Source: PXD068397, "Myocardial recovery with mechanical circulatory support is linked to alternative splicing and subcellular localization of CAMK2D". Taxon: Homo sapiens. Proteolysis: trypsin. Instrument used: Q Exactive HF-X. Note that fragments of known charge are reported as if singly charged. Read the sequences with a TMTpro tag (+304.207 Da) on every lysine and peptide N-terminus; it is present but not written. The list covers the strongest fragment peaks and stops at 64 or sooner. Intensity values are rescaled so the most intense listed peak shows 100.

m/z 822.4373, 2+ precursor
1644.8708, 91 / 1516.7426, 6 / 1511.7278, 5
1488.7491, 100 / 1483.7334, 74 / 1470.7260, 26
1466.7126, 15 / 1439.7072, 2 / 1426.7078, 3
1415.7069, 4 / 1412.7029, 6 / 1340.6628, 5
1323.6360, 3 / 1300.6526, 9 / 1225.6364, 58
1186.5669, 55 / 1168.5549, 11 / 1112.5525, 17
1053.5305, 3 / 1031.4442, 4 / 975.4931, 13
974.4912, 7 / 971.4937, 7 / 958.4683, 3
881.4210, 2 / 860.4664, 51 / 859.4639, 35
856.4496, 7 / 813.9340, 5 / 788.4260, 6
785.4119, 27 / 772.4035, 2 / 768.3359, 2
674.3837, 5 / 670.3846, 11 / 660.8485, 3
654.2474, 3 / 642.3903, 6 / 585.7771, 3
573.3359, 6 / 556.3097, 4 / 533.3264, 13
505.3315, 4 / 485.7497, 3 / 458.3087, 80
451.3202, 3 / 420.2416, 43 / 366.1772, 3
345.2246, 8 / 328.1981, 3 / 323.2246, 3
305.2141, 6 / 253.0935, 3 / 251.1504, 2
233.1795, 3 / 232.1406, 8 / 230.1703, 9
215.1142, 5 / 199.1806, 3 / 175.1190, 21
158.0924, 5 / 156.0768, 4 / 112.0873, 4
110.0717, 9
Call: DLHDANTDLIGR, high
Modified residues: only the fixed ones
Calculated monoisotopic mass: 1642.8599 Da
Precursor error: +0.1 ppm
Share of listed intensity explained: 42%
Backbone bonds with an ion: 11 of 11
Protein match: Monocarboxylate transporter 1 (SLC16A1, P53985)
Residues: 225-236
Organism: Homo sapiens
Neutral mass: 1642.860 Da
Peak labels:
m/z 175.1190: y1
m/z 232.1406: y2
m/z 345.2246: y3
m/z 458.3087: y4
m/z 573.3359: y5
m/z 674.3837: y6
m/z 788.4260: y7
m/z 859.4639: y8
m/z 974.4912: y9
m/z 420.2416: b1
m/z 533.3264: b2
m/z 670.3846: b3
m/z 785.4119: b4
m/z 856.4496: b5
m/z 485.7497: b6²⁺
m/z 1186.5669: b8
m/z 158.0924: y1-NH3
m/z 215.1142: y2-NH3
m/z 328.1981: y3-NH3
m/z 556.3097: y5-NH3
m/z 1053.5305: b7-H2O
m/z 1168.5549: b8-H2O
m/z 505.3315: a2
m/z 642.3903: a3
m/z 251.1504: int LH
m/z 253.0935: int HD
m/z 366.1772: int LHD
m/z 110.0717: immonium H
m/z 112.0873: immonium R-NH3
m/z 305.2141: tag ion